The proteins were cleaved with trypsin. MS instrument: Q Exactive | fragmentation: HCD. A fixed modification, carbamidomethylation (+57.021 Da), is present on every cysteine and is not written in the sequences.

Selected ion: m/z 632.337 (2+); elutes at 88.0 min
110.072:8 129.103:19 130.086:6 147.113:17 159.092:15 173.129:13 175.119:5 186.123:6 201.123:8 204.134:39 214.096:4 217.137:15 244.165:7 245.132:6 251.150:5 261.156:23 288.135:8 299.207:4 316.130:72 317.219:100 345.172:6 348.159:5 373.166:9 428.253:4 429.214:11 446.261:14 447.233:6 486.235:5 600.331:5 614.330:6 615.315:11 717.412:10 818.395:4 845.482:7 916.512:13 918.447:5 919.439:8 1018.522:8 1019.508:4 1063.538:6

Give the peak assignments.
y1-H2O+: 129.10
y1-NH3+: 130.09
y1+: 147.11
a2+: 173.13
b2+: 201.12
b3+: 348.16
precursor-CH4SO++: 600.33
y6+: 717.41
y7+: 845.48
y8+: 916.51
y9+: 1063.54

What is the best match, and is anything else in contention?
1. SLM[Oxidation]AQTLENIK [0.99]

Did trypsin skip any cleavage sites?
Zero missed sites.

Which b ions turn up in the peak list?
b2 and b3.